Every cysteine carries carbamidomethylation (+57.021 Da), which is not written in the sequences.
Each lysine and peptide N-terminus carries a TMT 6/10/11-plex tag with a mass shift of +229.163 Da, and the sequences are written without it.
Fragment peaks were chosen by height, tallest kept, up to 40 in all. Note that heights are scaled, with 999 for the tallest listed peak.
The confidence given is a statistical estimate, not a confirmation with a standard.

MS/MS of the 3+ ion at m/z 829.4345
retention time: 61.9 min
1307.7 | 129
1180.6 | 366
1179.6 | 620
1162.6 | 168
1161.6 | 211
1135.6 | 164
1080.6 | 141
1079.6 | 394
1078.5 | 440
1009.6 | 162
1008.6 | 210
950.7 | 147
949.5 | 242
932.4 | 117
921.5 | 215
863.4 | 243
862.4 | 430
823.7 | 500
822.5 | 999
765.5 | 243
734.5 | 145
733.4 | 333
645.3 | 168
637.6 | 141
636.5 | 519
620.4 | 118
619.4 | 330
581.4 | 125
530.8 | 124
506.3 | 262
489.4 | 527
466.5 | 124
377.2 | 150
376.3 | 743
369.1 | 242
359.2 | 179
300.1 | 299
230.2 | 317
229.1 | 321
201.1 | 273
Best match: EFLNESETPMASVGEFLK
Posterior probability: 99%
Molecular formula: C106[13C]8H178N22[15N]2O35S | Calculated mass: 2485.2816 Da | Mass error: +0.0 ppm | Share of listed intensity explained: 71% | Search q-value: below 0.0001 | Protein match: Peroxisomal N(1)-acetyl-spermine/spermidine oxidase (Paox, Q8C0L6) | Taxon: Mus musculus | Observed mass: 2485.282 Da | Order not shown by the fragments: P9-A11
Fragment assignments:
- 359.2: b1
- 376.3: y1
- 377.2: y1 13C
- 489.4: y2
- 506.3: b2
- 619.4: b3
- 620.4: b3 13C
- 636.5: y3
- 637.6: y3 13C
- 645.3: y10-18^2
- 733.4: b4
- 734.5: b4 13C
- 765.5: y4
- 822.5: y5
- 862.4: b5
- 863.4: b5 13C
- 921.5: y6
- 932.4: b6-17
- 949.5: b6
- 1008.6: y7
- 1009.6: y7 13C
- 1078.5: b7
- 1161.6: b8-18
- 1179.6: b8
- 1180.6: b8 13C
- 1307.7: y10

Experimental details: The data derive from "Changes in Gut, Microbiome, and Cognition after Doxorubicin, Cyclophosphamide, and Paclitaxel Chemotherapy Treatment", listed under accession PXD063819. The sample material stems from Mus musculus. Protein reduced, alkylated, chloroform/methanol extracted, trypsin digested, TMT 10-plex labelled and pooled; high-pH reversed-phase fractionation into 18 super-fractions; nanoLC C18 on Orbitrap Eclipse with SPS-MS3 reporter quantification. Digestion was done with trypsin. The spectra were recorded on Orbitrap Eclipse. MS2 resolution: low (0.5 m/z tolerance).